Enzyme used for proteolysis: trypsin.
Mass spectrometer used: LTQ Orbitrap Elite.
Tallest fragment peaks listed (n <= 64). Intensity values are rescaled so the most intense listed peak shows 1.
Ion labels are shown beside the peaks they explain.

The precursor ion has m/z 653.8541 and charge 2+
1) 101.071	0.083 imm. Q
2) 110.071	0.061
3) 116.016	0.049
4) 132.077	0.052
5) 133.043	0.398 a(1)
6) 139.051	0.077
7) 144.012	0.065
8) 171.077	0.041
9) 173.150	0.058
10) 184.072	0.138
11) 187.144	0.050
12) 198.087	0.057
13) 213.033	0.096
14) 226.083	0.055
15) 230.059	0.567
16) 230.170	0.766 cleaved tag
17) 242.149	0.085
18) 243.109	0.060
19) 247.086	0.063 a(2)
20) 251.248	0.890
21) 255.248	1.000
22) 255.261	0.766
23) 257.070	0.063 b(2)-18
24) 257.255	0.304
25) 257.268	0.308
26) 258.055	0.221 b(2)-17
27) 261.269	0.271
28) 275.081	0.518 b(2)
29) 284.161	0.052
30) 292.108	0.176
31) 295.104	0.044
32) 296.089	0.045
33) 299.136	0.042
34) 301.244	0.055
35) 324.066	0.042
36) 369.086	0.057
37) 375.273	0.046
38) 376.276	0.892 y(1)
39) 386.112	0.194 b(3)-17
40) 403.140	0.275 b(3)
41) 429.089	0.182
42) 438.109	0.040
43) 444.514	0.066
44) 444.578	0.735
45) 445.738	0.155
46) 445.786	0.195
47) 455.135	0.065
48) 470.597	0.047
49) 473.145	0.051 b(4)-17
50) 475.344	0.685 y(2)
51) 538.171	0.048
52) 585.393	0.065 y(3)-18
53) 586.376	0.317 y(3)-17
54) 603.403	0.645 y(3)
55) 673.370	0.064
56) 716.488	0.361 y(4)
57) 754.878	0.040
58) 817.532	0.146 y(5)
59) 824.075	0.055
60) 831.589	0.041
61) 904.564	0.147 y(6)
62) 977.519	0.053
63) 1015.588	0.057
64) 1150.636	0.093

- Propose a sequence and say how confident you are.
  C[Carbamidomethyl]NQSTLQVK[TMT6plex]
Estimated probability: 99%

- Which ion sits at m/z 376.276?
  mz=376.276; ion=y(1); description=the last residue (K), charge 1+